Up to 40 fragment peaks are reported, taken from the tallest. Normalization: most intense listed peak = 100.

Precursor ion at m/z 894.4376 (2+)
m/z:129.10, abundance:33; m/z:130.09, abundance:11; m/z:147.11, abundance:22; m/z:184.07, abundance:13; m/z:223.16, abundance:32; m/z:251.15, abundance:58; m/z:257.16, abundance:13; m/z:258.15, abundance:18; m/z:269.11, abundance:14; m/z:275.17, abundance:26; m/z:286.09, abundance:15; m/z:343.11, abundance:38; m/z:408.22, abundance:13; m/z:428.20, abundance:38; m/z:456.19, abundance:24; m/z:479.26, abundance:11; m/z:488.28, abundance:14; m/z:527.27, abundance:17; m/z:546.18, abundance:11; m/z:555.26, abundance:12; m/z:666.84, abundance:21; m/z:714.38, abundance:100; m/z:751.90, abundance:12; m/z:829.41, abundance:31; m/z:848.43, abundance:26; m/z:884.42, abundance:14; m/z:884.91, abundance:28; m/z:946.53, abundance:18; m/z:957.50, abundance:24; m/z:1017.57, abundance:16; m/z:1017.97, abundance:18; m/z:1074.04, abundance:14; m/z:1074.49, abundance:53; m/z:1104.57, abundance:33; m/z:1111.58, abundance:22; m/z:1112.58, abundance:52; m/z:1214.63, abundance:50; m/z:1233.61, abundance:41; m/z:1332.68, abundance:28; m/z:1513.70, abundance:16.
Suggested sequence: GC[+125.0477]GIVEFKDPENVQK [0.99]
Molecular formula: C78H122N20O26S; Monoisotopic mass: 1786.8560 Da; Precursor mass error: +2.6 ppm; Backbone bonds with an ion: 11 of 14; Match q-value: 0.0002; From protein: FI21236p1 (rump, Q9VHC7); Protein's organism: Drosophila melanogaster; Precursor neutral mass: 1786.861 Da; Stretches of unproven order: G1-C2, P10-E11, N12-V13
Labelled peaks: 714.38 y(6)+, 1074.49 b(9)+, 1233.61 y(10)+, 343.11 b(3)+, 428.20 a(4)+, 1104.57 y(9)+, 129.10 y(1)-H2O+, 829.41 y(7)+, 1332.68 y(11)+, 275.17 y(2)+, 456.19 b(4)+, 957.50 y(8)+, 147.11 y(1)+, 666.84 y(11)++, 258.15 y(2)-NH3+, 527.27 a(5)+, 1513.70 b(13)+, 286.09 b(2)+, 488.28 y(4)+, 257.16 y(2)-H2O+, 751.90 y(13)++, 555.26 b(5)+, 130.09 y(1)-NH3+
Probable second peptide in the scan: SNNDDKPSTSLFAGFGK, 2+, precursor 892.93. Ions: 408.22 y(4)+, 479.26 y(5)+, 546.18 b(5)+, 1111.58 y(11)+

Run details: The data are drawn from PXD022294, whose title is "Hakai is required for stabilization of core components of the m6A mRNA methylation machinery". Taxonomy: Drosophila melanogaster. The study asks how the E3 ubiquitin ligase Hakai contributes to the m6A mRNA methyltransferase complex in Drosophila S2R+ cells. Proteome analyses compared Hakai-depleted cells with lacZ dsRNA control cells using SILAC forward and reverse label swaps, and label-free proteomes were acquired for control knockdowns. Sample details: strain: S2R+; material: cells; silac mix: Hakai knockdown (heavy) vs lacZ control knockdown (light), forward. Proteolytic enzyme: trypsin. MS/MS on Q Exactive Plus, fragmentation by HCD.